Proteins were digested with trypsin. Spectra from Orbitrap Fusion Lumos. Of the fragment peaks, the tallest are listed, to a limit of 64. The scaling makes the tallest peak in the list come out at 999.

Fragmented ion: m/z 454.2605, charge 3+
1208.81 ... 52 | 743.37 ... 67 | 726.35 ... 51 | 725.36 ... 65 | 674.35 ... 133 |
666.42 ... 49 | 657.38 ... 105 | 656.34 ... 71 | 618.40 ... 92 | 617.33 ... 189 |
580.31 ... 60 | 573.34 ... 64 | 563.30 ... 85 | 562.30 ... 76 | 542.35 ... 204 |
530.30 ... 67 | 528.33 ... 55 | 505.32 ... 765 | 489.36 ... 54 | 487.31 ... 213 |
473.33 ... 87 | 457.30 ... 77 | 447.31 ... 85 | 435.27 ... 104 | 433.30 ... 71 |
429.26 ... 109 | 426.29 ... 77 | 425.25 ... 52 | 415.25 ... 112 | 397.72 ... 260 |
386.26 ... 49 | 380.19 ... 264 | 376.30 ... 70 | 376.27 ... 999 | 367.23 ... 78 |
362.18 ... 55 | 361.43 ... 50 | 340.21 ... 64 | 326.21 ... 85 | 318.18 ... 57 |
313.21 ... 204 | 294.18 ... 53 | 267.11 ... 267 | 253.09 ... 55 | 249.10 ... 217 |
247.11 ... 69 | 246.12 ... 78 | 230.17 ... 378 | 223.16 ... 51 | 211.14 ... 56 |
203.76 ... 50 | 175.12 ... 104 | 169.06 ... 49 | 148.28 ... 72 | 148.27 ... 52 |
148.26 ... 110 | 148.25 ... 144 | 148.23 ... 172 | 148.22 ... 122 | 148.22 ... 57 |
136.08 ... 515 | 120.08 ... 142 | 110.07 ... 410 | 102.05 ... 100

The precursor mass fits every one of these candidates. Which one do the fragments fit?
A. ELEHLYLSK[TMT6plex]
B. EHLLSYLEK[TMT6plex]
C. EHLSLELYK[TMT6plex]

Answer: B (EHLLSYLEK[TMT6plex]). Matched fragment ions of the b and y series: 1 for A, 7 for B and 4 for C.

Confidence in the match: 99%
Peak identities:
  376.27 y1
  505.32 y2
  136.08 imm Y
  110.07 imm H
  230.17 whole tag
  267.11 b2
  380.19 b3
  249.10 b2-H2O
  487.31 y2-H2O
  102.05 a1
  618.40 y3
  562.30 b5-H2O
  743.37 b6
  725.36 b6-H2O
  580.31 b5
  362.18 b3-H2O